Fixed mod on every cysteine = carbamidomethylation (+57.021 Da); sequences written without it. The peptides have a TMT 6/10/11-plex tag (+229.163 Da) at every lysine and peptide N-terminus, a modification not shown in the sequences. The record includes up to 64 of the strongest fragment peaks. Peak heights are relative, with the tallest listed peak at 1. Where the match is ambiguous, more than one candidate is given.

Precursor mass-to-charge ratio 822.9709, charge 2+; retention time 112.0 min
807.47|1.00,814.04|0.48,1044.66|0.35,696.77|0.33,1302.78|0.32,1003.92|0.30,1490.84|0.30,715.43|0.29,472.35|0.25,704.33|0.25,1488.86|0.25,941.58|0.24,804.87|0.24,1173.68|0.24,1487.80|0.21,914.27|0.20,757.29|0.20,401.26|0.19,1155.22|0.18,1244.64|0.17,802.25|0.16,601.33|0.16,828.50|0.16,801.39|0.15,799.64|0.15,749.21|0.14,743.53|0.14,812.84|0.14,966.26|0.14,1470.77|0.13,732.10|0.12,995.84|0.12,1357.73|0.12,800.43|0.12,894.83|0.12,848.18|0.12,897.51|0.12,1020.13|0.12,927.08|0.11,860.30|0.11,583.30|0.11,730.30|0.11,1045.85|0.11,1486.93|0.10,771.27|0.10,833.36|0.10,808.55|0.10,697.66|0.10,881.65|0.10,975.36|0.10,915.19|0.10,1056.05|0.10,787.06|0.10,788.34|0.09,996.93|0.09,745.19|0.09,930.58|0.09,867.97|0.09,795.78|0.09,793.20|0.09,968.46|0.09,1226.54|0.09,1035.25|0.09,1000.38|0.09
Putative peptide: IEENILSSELLR [99%]
Modifications: only the fixed ones; Elemental formula: C69[13C]4H126N17[15N]O24; Calculated monoisotopic mass: 1643.9297 Da; Precursor mass error: -1.5 ppm; Explained intensity: 33%; Backbone bonds with an ion: 9 of 11; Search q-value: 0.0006; Taxon: Homo sapiens; Measured neutral mass: 1643.927 Da; Residues whose order the peaks leave open: S7-E9
Peaks accounted for:
807.47|1.00 unknown,814.04|0.48 parent-18^2,1044.66|0.35 y9,696.77|0.33 unknown,1302.78|0.32 y11,1003.92|0.30 unknown,1490.84|0.30 unknown,715.43|0.29 b4,472.35|0.25 b2,704.33|0.25 y6,1488.86|0.25 unknown,941.58|0.24 b6,804.87|0.24 unknown,1173.68|0.24 y10,1487.80|0.21 unknown,914.27|0.20 unknown,757.29|0.20 unknown,401.26|0.19 y3,1155.22|0.18 unknown,1244.64|0.17 b9,802.25|0.16 unknown,601.33|0.16 b3,828.50|0.16 b5,801.39|0.15 unknown,799.64|0.15 unknown,749.21|0.14 unknown,743.53|0.14 unknown,812.84|0.14 unknown,966.26|0.14 unknown,1470.77|0.13 b11,732.10|0.12 unknown,995.84|0.12 unknown,1357.73|0.12 b10,800.43|0.12 unknown,894.83|0.12 unknown,848.18|0.12 unknown,897.51|0.12 unknown,1020.13|0.12 unknown,927.08|0.11 unknown,860.30|0.11 unknown,583.30|0.11 b3-18,730.30|0.11 unknown,1045.85|0.11 y9 M+1,1486.93|0.10 unknown,771.27|0.10 unknown,833.36|0.10 unknown,808.55|0.10 unknown,697.66|0.10 unknown,881.65|0.10 unknown,975.36|0.10 unknown,915.19|0.10 unknown,1056.05|0.10 unknown,787.06|0.10 unknown,788.34|0.09 unknown,996.93|0.09 unknown,745.19|0.09 unknown,930.58|0.09 y8,867.97|0.09 unknown,795.78|0.09 unknown,793.20|0.09 unknown,968.46|0.09 unknown,1226.54|0.09 unknown,1035.25|0.09 unknown,1000.38|0.09 unknown

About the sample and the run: Taxon: Homo sapiens. Protease used: trypsin. The measurements used Orbitrap Fusion Lumos as the mass spectrometer and CID for fragmentation. Expect fragment mass errors of up to 0.5 m/z.